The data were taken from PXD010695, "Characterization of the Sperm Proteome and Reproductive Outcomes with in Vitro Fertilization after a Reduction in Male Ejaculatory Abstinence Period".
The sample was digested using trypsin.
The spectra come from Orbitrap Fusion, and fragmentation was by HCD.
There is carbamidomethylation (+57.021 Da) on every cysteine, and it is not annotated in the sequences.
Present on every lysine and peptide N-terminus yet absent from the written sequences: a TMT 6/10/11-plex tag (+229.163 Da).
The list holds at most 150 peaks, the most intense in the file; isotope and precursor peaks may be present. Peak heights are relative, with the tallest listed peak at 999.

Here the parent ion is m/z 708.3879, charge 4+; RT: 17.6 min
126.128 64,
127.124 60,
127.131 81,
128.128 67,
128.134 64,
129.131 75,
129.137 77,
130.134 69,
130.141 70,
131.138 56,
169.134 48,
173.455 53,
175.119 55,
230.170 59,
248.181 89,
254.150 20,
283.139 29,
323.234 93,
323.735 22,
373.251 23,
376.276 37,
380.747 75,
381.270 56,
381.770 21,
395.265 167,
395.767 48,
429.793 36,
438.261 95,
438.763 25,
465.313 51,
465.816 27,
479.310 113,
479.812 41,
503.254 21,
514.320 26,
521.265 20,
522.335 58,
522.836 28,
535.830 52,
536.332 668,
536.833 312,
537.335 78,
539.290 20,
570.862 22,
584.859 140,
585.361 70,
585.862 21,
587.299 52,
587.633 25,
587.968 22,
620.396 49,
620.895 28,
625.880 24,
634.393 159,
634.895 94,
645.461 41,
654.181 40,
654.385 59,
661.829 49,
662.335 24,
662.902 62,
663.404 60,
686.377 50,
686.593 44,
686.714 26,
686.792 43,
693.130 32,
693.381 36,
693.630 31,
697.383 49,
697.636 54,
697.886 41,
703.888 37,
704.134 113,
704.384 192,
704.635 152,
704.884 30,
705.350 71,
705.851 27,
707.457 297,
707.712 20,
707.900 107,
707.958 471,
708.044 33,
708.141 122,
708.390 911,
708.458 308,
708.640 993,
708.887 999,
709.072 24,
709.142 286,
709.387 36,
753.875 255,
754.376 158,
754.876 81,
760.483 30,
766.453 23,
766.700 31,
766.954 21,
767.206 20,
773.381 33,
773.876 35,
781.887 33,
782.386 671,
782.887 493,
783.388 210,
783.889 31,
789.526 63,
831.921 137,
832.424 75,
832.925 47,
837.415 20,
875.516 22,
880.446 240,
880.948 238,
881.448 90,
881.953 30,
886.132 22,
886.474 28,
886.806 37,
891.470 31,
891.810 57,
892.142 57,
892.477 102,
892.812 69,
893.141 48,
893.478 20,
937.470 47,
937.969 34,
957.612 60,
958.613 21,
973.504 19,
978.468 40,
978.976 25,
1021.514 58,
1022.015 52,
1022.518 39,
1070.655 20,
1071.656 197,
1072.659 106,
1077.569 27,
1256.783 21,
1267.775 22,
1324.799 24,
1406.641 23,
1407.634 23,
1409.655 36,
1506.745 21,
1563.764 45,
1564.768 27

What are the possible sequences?
KTTPANPVGPSGGMSDDDKIR
Confidence: 0.99

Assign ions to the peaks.
708.887 is parent++++ M+2 | 708.640 is parent++++ M+1 | 708.390 is parent++++ | 782.386 is y13++ | 536.332 is b6++ | 782.887 is y13++ M+1 | 536.833 is b6++ M+1 | 709.142 is parent++++ M+3 | 753.875 is y12++ | 880.446 is y15++ | 880.948 is y15++ M+1 | 783.388 is y13++ M+2 | 1071.656 is b6+ | 704.384 is parent-NH3++++ M+1 | 395.265 is b3++ | 634.393 is b8++ | 754.376 is y12++ M+1 | 704.635 is parent-NH3++++ M+2 | 584.859 is b7++ | 831.921 is y14++ | 704.134 is parent-NH3++++ | 479.310 is b5++ | 1072.659 is b6+ M+1 | 438.261 is y5++ | 634.895 is b8++ M+1 | 323.234 is y3++ | 881.448 is y15++ M+2 | 127.131 is reporter ion | 754.876 is y12++ M+2 | 537.335 is b6++ M+2 | 129.137 is reporter ion | 129.131 is reporter ion | 380.747 is y4++ | 832.424 is y14++ M+1 | 705.350 is y11++ | 585.361 is b7++ M+1 | 130.141 is reporter ion | 130.134 is reporter ion | 128.128 is reporter ion | 128.134 is reporter ion | 126.128 is reporter ion | 789.526 is b3+ | 662.902 is b9++ | 663.404 is b9++ M+1 | 957.612 is b5+ | 127.124 is reporter ion | 230.170 is tag ion | 654.385 is b9-NH3++ | 1021.514 is y18++ | 131.138 is reporter ion | 175.119 is y1+ | 587.299 is y15+++ | 1022.015 is y18++ M+1 | 661.829 is y10++ | 395.767 is b3++ M+1 | 832.925 is y14++ M+2 | 937.470 is y16++ | 1563.764 is y13+ | 479.812 is b5++ M+1 | 645.461 is y3+ | 1022.518 is y18++ M+2 | 703.888 is parent-H2O++++ | 773.876 is y13-NH3++ | 937.969 is y16++ M+1 | 773.381 is y13-H2O++ | 783.889 is y13++ M+3 | 760.483 is y4+ | 704.884 is parent-NH3++++ M+3 | 881.953 is y15++ M+3 | 283.139 is int. PAN | 705.851 is y11++ M+1 | 1564.768 is y13+ M+1 | 1077.569 is y7+ | 438.763 is y5++ M+1 | 587.633 is y15+++ M+1 | 1324.799 is b9+ | 662.335 is y10++ M+1 | 625.880 is b8-NH3++ | 875.516 is y5+ | 587.968 is y15+++ M+2 | 323.735 is y3++ M+1 | 1267.775 is b8+ | 1506.745 is y12+ | 958.613 is b5+ M+1 | 585.862 is b7++ M+2 | 539.290 is y7++ | 254.150 is int. PVG

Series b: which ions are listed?
b3, b5, b6, b7, b8 and b9.